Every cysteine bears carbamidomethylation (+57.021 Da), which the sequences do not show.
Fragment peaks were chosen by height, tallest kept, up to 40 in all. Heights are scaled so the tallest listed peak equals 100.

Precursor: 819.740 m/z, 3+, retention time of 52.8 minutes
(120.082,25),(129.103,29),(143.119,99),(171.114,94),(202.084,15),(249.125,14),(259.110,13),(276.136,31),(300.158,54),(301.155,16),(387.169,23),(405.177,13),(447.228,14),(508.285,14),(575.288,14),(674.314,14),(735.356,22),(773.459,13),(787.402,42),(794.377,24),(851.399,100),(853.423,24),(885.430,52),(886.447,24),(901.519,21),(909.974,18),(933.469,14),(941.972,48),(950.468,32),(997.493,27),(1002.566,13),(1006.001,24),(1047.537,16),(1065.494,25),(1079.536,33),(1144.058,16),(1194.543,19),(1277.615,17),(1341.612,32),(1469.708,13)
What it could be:
  GLEFQISNVKFEDVGGNDM[Oxidation]TLK, 99%
Mods: oxidation on M19 | Elemental formula: C107H169N27O37S | Theoretical neutral mass: 2456.1893 Da | Intensity explained: 87% | Cleavages seen: 13 of 21 | Precursor neutral mass: 2456.198 Da
Assigned peaks: 120.082 = immonium F, 129.103 = y1-H2O, 143.119 = a2, 171.114 = b2, 202.084 = int(SN), 276.136 = int(FQ), 300.158 = b3, 301.155 = int(SNV), 387.169 = int(EFQ-H2O), 405.177 = int(EFQ), 447.228 = b4, 508.285 = y4, 575.288 = b5, 735.356 = y13++, 787.402 = y8-CH4SO, 794.377 = y7, 851.399 = y8, 885.430 = y16++, 909.974 = y17-CH4SO++, 941.972 = y17++, 950.468 = y9, 997.493 = y18-NH3++, 1006.001 = y18++, 1047.537 = y19-CH4SO++, 1065.494 = y10, 1079.536 = y19++, 1144.058 = y20++, 1194.543 = y11, 1277.615 = y12-CH4SO, 1341.612 = y12, 1469.708 = y13

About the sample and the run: Sample: Homo sapiens. Digestion: trypsin. For these spectra the fragmentation method was HCD.